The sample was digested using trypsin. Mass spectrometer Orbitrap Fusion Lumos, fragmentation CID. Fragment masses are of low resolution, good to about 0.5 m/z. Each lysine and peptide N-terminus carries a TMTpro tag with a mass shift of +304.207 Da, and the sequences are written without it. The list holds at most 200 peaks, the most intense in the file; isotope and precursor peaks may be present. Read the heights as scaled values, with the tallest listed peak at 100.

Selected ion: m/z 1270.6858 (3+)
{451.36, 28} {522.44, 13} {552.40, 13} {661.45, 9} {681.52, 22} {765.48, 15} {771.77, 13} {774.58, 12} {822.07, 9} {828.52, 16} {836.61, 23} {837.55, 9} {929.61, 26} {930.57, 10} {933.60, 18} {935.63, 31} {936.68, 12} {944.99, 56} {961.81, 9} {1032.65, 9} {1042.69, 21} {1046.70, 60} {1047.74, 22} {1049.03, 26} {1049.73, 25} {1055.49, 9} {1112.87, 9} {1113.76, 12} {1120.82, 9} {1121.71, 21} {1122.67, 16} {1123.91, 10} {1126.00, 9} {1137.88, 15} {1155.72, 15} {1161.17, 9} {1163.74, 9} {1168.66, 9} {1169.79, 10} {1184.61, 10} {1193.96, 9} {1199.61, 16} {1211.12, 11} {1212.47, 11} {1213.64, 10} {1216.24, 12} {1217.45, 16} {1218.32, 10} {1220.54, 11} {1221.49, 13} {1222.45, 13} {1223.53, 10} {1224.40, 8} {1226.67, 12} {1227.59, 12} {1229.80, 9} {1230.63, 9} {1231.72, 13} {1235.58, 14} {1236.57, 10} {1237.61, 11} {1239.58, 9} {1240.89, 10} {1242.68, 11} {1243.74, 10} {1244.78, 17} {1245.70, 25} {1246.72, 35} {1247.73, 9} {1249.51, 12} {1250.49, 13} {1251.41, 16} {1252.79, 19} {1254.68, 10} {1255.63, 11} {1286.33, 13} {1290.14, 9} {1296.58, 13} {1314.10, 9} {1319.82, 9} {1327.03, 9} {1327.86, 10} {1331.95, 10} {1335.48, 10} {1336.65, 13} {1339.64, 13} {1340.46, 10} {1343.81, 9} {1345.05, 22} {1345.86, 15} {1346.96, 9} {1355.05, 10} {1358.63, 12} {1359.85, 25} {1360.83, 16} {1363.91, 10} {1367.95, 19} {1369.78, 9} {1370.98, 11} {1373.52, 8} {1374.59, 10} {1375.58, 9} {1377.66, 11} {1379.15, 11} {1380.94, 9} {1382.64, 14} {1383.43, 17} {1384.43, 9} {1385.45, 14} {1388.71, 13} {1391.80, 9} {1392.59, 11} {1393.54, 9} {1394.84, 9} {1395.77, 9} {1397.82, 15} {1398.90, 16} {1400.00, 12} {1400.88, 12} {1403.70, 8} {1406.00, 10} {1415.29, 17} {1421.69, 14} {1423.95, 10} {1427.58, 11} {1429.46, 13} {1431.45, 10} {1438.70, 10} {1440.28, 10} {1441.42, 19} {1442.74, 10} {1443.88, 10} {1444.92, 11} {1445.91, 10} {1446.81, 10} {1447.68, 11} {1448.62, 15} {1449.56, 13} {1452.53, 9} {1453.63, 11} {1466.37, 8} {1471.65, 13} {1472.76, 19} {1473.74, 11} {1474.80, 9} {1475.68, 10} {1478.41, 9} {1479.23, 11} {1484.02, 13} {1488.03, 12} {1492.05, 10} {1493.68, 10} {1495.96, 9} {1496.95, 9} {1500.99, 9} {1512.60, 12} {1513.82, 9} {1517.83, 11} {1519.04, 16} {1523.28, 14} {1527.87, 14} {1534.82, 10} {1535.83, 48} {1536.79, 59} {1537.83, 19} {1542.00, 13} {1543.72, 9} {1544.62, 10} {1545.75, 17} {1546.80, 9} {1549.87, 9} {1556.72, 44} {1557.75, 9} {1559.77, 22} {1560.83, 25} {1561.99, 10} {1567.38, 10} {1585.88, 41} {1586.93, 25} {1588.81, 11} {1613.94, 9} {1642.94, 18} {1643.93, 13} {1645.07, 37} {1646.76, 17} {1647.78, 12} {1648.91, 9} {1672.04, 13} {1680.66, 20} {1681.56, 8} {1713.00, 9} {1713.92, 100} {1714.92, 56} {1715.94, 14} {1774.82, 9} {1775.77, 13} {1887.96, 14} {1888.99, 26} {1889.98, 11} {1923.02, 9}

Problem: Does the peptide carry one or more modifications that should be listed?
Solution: No reportable modification.

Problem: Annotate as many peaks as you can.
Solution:
mz,ion
451.36,y1
552.40,y2
681.52,y3
828.52,y4
929.61,y5
930.57,y5 M+1
933.60,b6
1042.69,y6
1046.70,b7
1047.74,b7 M+1
1155.72,y7
1169.79,y19(2+)
1359.85,b10
1360.83,b10 M+1
1397.82,y9
1398.90,y9 M+1
1441.42,b25(2+)
1492.05,b26(2+)
1556.72,b27-H2O(2+)
1585.88,b12
1586.93,b12 M+1
1613.94,y11
1642.94,b13
1643.93,b13 M+1
1680.66,b29(2+)
1713.92,b14
1714.92,b14 M+1

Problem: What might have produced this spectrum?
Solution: {"VTDLAELPSEILGAPEAADTDLEILTFETK": "very high, 99%"}

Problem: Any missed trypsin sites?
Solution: None were missed.

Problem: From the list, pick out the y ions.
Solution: y1, y2, y3, y4, y5, y6, y7, y9, y11 and y19.